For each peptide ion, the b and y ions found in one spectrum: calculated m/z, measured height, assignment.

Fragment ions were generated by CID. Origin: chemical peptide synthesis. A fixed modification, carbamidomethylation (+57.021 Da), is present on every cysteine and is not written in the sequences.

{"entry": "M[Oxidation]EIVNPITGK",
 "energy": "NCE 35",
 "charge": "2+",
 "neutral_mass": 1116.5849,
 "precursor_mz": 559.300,
 "MZ": [204.134, 277.085, 305.182, 315.184, 364.719, 390.169, 418.266, 421.261, 485.782, 489.238, 515.319, 603.281, 629.362, 700.333, 728.430, 813.417, 841.514, 914.465, 970.557, 971.487],
 "RelativeIntensity": [4, 27, 9, 1, 1, 59, 1, 1, 1, 16, 20, 9, 40, 1, 100, 6, 44, 5, 4, 1],
 "ann": ["y2", "b2", "y3", "y6^2", "y7^2", "b3", "y4", "y8^2", "y9^2", "b4", "y5", "b5", "y6", "b6", "y7", "b7", "y8", "b8", "y9", "b9"]}

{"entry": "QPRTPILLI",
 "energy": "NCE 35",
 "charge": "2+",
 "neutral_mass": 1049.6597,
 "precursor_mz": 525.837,
 "MZ": [226.119, 242.137, 245.186, 290.664, 347.206, 358.270, 382.220, 403.748, 413.281, 460.290, 461.808, 471.354, 483.267, 568.407, 580.320, 669.455, 693.404, 806.488, 825.556, 919.572, 922.608],
 "RelativeIntensity": [1, 1, 22, 1, 1, 5, 1, 16, 2, 100, 2, 1, 1, 2, 1, 1, 5, 23, 1, 5, 1],
 "ann": ["b2", "b4^2", "y2", "b5^2", "b6^2", "y3", "b3", "b7^2", "y7^2", "b8^2", "y8^2", "y4", "b4", "y5", "b5", "y6", "b6", "b7", "y7", "b8", "y8"]}

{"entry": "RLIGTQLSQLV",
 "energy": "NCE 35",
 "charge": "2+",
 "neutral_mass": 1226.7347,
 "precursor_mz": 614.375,
 "MZ": [231.170, 270.192, 271.176, 359.229, 383.277, 391.748, 435.264, 440.298, 446.261, 499.293, 555.835, 559.345, 669.404, 687.404, 782.488, 788.451, 845.473, 869.520, 958.557, 997.579, 1071.641, 1110.663],
 "RelativeIntensity": [5, 1, 1, 2, 5, 2, 2, 1, 4, 18, 100, 2, 4, 2, 12, 1, 3, 7, 2, 22, 1, 1],
 "ann": ["y2", "b2", "b5^2", "y3", "b3", "b7^2", "b8^2", "b4", "y4", "b9^2", "b10^2", "y5", "b6", "y6", "b7", "y7", "y8", "b8", "y9", "b9", "y10", "b10"]}

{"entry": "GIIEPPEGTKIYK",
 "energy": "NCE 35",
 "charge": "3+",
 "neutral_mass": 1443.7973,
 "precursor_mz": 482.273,
 "MZ": [147.113, 171.113, 212.134, 276.181, 284.197, 326.705, 355.216, 413.239, 419.737, 511.779, 516.790, 551.355, 568.322, 581.311, 607.345, 637.853, 649.853, 652.403, 709.424, 793.409, 1032.572],
 "RelativeIntensity": [1, 6, 1, 1, 6, 1, 1, 7, 1, 1, 31, 1, 1, 37, 1, 100, 1, 1, 1, 1, 1],
 "ann": ["y1", "b2", "y3^2", "y4^2", "b3", "y5^2", "y6^2", "b4", "y7^2", "b10^2", "y9^2", "y4", "b11^2", "y10^2", "b6", "y11^2", "b12^2", "y5", "y6", "b8", "y9"]}

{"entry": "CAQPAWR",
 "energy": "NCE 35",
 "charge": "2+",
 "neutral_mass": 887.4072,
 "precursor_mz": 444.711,
 "MZ": [175.119, 232.075, 265.148, 329.177, 360.134, 361.198, 364.696, 432.235, 457.186, 528.224, 529.288, 657.347, 714.303, 728.384],
 "RelativeIntensity": [5, 20, 1, 3, 43, 9, 1, 3, 1, 3, 100, 45, 5, 2],
 "ann": ["y1", "b2", "y4^2", "y5^2", "b3", "y2", "y6^2", "y3", "b4", "b5", "y4", "y5", "b6", "y6"]}